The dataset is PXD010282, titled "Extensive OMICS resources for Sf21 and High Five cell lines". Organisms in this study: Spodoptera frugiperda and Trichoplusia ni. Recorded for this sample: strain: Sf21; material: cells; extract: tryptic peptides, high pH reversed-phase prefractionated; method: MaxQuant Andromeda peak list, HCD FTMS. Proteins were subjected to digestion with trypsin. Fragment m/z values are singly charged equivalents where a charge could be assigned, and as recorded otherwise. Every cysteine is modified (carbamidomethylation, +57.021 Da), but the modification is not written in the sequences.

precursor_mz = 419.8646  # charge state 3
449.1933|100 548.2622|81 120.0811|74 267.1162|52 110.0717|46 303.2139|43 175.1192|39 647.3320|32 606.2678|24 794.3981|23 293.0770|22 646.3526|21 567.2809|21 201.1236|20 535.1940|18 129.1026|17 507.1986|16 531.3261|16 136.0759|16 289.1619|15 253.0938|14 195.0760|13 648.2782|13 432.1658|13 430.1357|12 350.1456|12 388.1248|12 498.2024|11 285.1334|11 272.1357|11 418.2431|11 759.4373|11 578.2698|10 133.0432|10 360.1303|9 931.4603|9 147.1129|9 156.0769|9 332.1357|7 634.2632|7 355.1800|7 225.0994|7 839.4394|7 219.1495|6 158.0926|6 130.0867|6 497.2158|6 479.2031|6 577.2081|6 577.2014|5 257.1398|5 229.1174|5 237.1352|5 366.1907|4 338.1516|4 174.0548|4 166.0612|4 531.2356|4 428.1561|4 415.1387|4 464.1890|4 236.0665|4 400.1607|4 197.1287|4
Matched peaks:
mz,ion
175.1192,y1 +R
289.1619,y2 +N
449.1933,y3 +C
225.0994,y3^2
548.2622,y4 +V
647.3320,y5 +V
794.3981,y6 +F
931.4603,y7 +H
464.1890,b4
158.0926,y1-NH3
272.1357,y2-NH3
432.1658,y3-NH3
531.2356,y4-NH3
195.0760,b2-NH3
253.0938,int. DH
257.1398,int. HF-CO
285.1334,int. HF
350.1456,int. PDH
400.1607,int. DHF
497.2158,int. PDHF
110.0717,Imm-H
120.0811,Imm-F
133.0432,Imm-C(cam)
Interpretation: NPDHFVVCNR
Match confidence: 99%
Modified residues: only the fixed ones
Chemical formula: C53H80N18O16S
Calculated mass: 1256.5720 Da
Precursor mass error: -0.1 ppm
Explained intensity: 52%
Measured neutral mass: 1256.572 Da
Order not fixed by the main ion series: N1-D3